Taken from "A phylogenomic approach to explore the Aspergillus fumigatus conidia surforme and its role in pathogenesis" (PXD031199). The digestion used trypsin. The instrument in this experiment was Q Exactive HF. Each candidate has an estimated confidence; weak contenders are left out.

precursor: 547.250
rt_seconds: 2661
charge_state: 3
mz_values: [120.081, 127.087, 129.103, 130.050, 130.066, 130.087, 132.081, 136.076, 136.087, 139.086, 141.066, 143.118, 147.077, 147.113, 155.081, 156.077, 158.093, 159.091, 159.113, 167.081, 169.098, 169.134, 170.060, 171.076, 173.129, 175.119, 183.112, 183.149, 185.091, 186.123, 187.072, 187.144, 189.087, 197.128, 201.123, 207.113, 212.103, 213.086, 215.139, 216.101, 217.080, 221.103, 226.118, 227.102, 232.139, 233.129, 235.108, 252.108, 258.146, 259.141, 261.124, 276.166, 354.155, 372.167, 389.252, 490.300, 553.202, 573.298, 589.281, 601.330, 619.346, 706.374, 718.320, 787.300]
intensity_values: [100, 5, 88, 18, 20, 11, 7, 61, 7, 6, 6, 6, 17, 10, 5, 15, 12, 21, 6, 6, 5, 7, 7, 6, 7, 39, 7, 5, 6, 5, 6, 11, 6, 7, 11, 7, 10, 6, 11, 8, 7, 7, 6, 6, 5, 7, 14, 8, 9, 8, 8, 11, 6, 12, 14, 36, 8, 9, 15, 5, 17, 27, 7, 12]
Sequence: SFHNGEDFSETLTR (prob. 99%)
Modifications: none
Elemental formula: C70H102N20O26
Bond coverage: 9 of 13
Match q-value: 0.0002
Observed mass: 1638.728 Da
Order taken from the database: S1-F2, N4-D7
What each peak is: 120.08 [imm. F], 158.09 [y1-NH3], 175.12 [y1], 186.12 [y3-H2O++], 207.11 [a2], 235.11 [b2], 259.14 [y2-NH3], 276.17 [y2], 354.16 [b3-H2O], 372.17 [b3], 389.25 [y3], 490.30 [y4], 601.33 [y5-H2O], 619.35 [y5], 706.37 [y6], 787.30 [b7]